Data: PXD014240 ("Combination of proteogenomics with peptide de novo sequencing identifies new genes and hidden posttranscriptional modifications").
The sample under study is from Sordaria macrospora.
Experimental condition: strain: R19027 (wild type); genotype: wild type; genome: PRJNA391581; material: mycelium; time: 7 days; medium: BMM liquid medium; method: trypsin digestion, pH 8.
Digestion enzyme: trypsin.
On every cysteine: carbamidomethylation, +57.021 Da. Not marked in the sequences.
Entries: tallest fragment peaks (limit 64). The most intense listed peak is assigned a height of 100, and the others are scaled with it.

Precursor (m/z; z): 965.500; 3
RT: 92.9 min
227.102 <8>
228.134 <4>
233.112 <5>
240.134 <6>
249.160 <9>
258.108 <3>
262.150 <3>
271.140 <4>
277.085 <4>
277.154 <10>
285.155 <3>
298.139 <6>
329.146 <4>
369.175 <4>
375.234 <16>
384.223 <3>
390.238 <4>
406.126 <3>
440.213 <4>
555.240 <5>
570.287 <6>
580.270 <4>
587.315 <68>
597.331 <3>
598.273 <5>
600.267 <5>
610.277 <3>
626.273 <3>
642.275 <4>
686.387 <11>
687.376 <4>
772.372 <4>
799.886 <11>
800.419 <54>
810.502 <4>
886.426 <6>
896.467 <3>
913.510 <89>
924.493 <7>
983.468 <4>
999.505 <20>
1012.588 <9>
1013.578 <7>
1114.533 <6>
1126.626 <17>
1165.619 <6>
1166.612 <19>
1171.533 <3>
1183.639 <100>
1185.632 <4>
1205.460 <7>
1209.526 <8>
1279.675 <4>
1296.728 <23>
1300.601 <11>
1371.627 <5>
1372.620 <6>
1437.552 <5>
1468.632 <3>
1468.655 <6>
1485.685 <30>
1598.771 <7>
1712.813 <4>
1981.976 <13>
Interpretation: LYLMNHNLN(+0.98)GEANLLGNVLNVPDLSR (99%)
PTMs: deamidation on N9
Formula: C126H204N36O40S
Share of listed intensity explained: 80%
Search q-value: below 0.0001
Source protein: PLC-like phosphodiesterase (SMACR_03117, A0A8S8ZY60)
Protein's organism: Sordaria macrospora
Ions assigned:
228.134	internal NL
249.160	a2
258.108	internal GEA
262.150	y2
271.140	internal GNV
277.154	b2
285.155	y5-H2O²⁺
375.234	y3
384.223	internal LGNV
390.238	b3
570.287	y5-NH3
587.315	y5
686.387	y6
772.372	b6
799.886	b14²⁺
800.419	y7
886.426	b7
913.510	y8
999.505	b8
1012.588	y9
1114.533	b9
1126.626	y10
1165.619	y11-H2O
1166.612	y11-NH3
1183.639	y11
1296.728	y12
1300.601	b11
1371.627	b12
1372.620	b12 iso1
1468.655	b13-NH3
1485.685	b13
1598.771	b14
1981.976	b18